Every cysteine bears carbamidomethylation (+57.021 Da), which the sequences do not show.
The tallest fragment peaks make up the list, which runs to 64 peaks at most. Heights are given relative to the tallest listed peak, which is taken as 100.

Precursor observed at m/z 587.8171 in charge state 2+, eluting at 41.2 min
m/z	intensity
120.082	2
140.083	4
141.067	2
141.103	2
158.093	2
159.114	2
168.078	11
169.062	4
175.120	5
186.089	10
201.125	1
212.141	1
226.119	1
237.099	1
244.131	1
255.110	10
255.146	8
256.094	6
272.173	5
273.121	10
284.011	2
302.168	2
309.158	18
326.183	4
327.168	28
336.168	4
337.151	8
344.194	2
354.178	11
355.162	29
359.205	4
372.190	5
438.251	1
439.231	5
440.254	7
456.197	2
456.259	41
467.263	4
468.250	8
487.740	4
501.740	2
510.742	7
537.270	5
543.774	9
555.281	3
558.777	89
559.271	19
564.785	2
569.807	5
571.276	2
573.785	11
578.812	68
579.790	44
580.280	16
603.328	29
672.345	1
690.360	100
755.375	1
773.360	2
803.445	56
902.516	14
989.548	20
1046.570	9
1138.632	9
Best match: QGSVISFPSPR
Chance of being right: 0.99
Alternatives: nothing close
Mass error: +4.6 ppm | Bond coverage: 10 of 10 | Protein match: Sialidase-2 (NEU2, Q9Y3R4) | Protein's organism: Homo sapiens | Precursor neutral mass: 1173.620 Da | Order not fixed by the main ion series: none
Annotated peaks:
120.082	2	immonium F
140.083	4	none
141.067	2	none
141.103	2	none
158.093	2	a2
159.114	2	none
168.078	11	b2-H2O
169.062	4	b2-NH3
175.120	5	y1
186.089	10	b2
201.125	1	int IS
212.141	1	none
226.119	1	int GSV-H2O
237.099	1	none
244.131	1	int GSV
255.110	10	b3-H2O
255.146	8	y2-NH3
256.094	6	b3-NH3
272.173	5	y2
273.121	10	b3
284.011	2	none
302.168	2	y5++
309.158	18	none
326.183	4	none
327.168	28	none
336.168	4	none
337.151	8	none
344.194	2	a4
354.178	11	b4-H2O
355.162	29	b4-NH3
359.205	4	y3
372.190	5	b4
438.251	1	y4-H2O
439.231	5	y4-NH3
440.254	7	none
456.197	2	none
456.259	41	y4
467.263	4	b5-H2O
468.250	8	b5-NH3
487.740	4	none
501.740	2	none
510.742	7	none
537.270	5	none
543.774	9	none
555.281	3	b6-NH3
558.777	89	none
559.271	19	none
564.785	2	none
569.807	5	none
571.276	2	none
573.785	11	none
578.812	68	precursor-H2O++
579.790	44	none
580.280	16	none
603.328	29	y5
672.345	1	y6-H2O
690.360	100	y6
755.375	1	none
773.360	2	none
803.445	56	y7
902.516	14	y8
989.548	20	y9
1046.570	9	y10
1138.632	9	none

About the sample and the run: Species: Homo sapiens. The spectra were recorded with HCD fragmentation.